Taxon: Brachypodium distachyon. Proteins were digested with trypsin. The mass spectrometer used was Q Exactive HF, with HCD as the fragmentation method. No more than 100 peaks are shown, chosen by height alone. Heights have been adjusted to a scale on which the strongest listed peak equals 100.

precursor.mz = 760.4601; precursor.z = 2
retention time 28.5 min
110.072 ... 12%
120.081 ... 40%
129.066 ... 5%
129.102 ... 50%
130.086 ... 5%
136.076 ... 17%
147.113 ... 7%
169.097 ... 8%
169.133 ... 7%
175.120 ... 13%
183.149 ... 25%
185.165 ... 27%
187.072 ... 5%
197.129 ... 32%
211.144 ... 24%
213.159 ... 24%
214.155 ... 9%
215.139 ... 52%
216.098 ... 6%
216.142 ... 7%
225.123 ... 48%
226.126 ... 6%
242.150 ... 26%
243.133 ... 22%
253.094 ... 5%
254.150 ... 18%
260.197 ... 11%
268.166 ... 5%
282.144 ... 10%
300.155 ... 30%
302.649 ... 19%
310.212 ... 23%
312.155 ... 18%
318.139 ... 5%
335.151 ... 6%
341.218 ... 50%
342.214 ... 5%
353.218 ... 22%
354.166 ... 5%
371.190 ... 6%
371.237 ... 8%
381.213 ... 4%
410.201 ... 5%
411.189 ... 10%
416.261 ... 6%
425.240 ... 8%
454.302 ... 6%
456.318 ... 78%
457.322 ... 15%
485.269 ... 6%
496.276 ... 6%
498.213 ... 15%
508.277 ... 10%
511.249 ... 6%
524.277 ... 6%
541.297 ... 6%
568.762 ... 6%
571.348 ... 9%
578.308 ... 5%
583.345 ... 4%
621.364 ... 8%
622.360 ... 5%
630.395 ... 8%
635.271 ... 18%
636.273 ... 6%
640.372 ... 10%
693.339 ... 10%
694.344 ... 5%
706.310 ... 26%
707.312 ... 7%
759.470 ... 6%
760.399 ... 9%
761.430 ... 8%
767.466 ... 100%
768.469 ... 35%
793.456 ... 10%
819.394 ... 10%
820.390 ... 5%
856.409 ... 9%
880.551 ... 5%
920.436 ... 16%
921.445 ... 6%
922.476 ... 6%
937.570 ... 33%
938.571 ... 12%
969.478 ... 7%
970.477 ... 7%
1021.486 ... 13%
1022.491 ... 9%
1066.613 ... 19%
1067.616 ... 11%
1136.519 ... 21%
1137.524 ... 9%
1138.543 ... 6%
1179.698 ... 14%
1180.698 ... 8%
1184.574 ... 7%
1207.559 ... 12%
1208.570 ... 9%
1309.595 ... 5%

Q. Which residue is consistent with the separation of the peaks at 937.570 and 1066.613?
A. For a gap of 129.043, the match is glutamate (E), with residue mass 129.043.

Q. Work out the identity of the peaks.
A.
147.113 y1 +K
260.197 y2 +L
456.318 y4 +PV
571.348 y5 +D
767.466 y7 +PV
880.551 y8 +I
937.570 y9 +G
1066.613 y10 +E
1179.698 y11 +L
213.159 b2 +VL
341.218 b3 +Q
454.302 b4 +L
583.345 b5 +E
640.372 b6 +G
129.102 y1-H2O
130.086 y1-NH3
185.165 a2
268.166 internal GIP
310.212 internal IPV
312.155 internal PVD
371.190 internal QLE
425.240 internal IPVD
508.277 internal PVDPV
621.364 internal PVDPVL
457.322 y4+i
768.469 y7+i
938.571 y9+i
1067.616 y10+i
1180.698 y11+i

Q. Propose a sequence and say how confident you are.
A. VLQLEGIPVDPVLK
Match confidence: near certain
Probable second peptide in the scan: ELGVPIVMHDYLTGGFTANTTLAHYC(+57.02)R, 4+, precursor 759.88. Ions: y1 175.120, b2 243.133, b3 300.155, y2 335.151, b5 496.276, y3 498.213, y4 635.271, y5 706.310, y6 819.394, y7 920.436, y8 1021.486